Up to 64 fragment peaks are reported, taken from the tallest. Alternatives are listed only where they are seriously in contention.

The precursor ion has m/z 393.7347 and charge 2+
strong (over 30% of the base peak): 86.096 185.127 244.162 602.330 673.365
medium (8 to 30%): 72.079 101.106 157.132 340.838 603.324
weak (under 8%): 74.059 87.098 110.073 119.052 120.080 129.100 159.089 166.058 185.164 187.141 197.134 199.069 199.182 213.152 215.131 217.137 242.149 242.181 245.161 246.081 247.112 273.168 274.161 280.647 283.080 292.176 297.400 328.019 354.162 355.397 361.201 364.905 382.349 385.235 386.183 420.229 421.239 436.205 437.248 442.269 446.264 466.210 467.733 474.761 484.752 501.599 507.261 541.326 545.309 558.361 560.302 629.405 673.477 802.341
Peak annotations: immonium L/I (86.096), immonium L/I isotope (87.098), immonium K (101.106), y1-H2O (129.100), a2 (157.132), b2 (185.127), b3 (242.149), y2 (244.162), y5 (545.309), y6 (602.330), y7 (673.365)
Candidate: IAGGMIPK (prob. 75%); or something else (prob. 25%)
Measured neutral mass: 785.455 Da

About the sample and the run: Organism of origin: Morus alba. Experimental condition: material: suspension culture cells; extract: total protein, phenol extraction, tryptic digest; time: 24 h. Protein digestion was performed with trypsin. Which instrument and fragmentation? 6550 iFunnel Q-TOF LC/MS and CID.